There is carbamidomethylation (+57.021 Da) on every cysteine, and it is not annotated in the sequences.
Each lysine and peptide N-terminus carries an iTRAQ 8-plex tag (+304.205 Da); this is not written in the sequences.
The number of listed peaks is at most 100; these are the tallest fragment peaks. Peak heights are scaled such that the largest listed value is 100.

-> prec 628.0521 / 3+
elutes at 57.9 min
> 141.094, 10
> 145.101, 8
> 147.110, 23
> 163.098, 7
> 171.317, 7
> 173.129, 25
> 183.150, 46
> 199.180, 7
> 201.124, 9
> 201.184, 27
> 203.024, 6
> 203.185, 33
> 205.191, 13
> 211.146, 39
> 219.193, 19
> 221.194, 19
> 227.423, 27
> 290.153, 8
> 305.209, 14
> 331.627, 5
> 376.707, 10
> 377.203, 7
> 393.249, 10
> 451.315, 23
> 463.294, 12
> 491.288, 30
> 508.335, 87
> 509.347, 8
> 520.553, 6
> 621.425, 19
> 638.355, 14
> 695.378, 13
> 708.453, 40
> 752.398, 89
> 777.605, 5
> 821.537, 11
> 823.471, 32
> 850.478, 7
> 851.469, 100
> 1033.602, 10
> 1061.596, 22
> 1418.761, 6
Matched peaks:
| m/z | ion |
|---|---|
| 451.315 | y1+ +K |
| 508.335 | y2+ +G |
| 621.425 | y3+ +L |
| 708.453 | y4+ +S |
| 821.537 | y5+ +I |
| 491.288 | b1+ +W |
| 638.355 | b2+ +F |
| 695.378 | b3+ +G |
| 752.398 | b4+ +G |
| 851.469 | b5+ +V |
| 1061.596 | b7+ +PL |
| 463.294 | a1+ |
| 823.471 | a5+ |
| 1033.602 | a7+ |
| 201.124 | int(IS) |
| 305.209 | tag ion |
Proposed sequence: WFGGVPLISLGK
Assignment confidence: very high, 99%
Molecular formula: C77[13C]14H144N20[15N]2O20
Theoretical neutral mass: 1881.1338 Da
Error: +0.4 ppm
Explained intensity: 58%
Backbone bonds with an ion: 10 of 11
From protein: NADH dehydrogenase [ubiquinone] 1 alpha subcomplex subunit 9, mitochondrial (NDUFA9, A0A8C2QSR2)
Taxon: Capra hircus
Observed mass: 1881.134 Da
Stretches of unproven order: P6-L7

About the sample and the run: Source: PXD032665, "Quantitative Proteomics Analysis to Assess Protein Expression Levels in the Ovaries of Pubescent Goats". Organism(s): Capra hircus. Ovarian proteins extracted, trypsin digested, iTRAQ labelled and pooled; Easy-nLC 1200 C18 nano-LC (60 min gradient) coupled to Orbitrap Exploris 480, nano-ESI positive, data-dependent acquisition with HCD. Sample conditions: strain: Anhui white goat; material: ovary; itraq mix: prepubertal and pubertal ovaries. Enzyme: trypsin.